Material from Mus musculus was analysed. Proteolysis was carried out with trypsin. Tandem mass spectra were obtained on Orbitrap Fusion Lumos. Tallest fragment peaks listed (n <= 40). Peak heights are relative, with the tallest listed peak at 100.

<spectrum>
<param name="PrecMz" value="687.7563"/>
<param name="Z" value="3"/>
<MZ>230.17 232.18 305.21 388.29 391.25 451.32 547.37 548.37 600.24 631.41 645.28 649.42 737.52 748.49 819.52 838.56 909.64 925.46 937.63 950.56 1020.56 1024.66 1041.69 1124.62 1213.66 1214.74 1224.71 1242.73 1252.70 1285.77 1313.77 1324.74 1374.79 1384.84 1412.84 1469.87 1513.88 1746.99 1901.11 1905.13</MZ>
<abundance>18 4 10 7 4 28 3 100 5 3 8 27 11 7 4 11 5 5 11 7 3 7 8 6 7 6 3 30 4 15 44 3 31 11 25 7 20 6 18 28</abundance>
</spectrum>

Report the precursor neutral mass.
That works out to 2060.247 Da: (m/z − 1.00728) × 3.

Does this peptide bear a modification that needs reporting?
Yes, modified as follows: a TMTpro tag on the N-terminus, a TMTpro tag on K1, dioxidation on W5 and a TMTpro tag on K10.

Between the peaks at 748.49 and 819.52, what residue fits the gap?
Taking the difference yields 71.03, in agreement with alanine (A), residue mass 71.04.

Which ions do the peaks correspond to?
- y1 +K[+304.2071], 451.32
- y2 +P, 548.37
- y3 +T, 649.42
- y4 +V, 748.49
- y5 +A, 819.52
- y7 +SW[+31.9898], 1124.62
- y9 +TV, 1324.74
- b1 +[+304.2071]-K[+304.2071], 737.52
- b2 +T, 838.56
- b3 +V, 937.63
- b4 +S, 1024.66
- b5 +W[+31.9898], 1242.73
- b6 +A, 1313.77
- b7 +V, 1412.84
- b8 +T, 1513.88
- y3-H2O, 631.41
- y6-NH3, 1020.56
- a3, 909.64
- a5, 1214.74
- a6, 1285.77
- a7, 1384.84
- cleaved tag, 305.21

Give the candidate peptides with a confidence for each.
[+304.2071]-K[+304.2071]TVSW[+31.9898]AVTPK[+304.2071]
ID confidence: highly likely
Alternatives: none close

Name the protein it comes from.
Pregnancy zone protein (Pzp, Q61838), residues 866 to 875.

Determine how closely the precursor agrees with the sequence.
By calculation the m/z is 687.7557, which means an error of +0.9 ppm.

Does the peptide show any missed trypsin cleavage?
Cleavage did not occur after K1; the total is 1.

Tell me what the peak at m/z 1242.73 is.
m/z 1242.73 is due to b5, that is, the first 5 residues (KTVSW), charge 1+.